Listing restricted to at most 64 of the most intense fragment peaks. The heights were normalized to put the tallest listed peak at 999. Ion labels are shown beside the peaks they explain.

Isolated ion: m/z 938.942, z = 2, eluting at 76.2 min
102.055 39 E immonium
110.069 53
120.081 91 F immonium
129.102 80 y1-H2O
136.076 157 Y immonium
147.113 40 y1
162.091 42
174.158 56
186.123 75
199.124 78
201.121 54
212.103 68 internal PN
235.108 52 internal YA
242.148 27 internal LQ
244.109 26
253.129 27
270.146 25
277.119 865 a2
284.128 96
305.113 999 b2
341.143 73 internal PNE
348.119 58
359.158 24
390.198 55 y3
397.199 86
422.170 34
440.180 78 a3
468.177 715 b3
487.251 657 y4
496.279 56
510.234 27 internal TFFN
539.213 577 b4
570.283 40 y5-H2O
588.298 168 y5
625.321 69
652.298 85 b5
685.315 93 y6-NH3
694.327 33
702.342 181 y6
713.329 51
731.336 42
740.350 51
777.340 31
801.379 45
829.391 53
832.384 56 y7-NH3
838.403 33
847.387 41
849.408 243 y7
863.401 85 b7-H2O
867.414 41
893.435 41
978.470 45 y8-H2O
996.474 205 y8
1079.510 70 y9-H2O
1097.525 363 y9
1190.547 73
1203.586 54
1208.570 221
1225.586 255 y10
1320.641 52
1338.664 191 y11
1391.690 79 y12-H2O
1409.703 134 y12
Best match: (+26)-DYYALQTFFNTPNEK
Confidence: 90%
PTMs: an acetaldehyde adduct on the N-terminus; Calculated mass: 1875.8679 Da; Bonds covered: 12 of 14; Residues whose order the peaks leave open: D1-Y2, N13-E14

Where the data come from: The protein sample was treated with trypsin for digestion.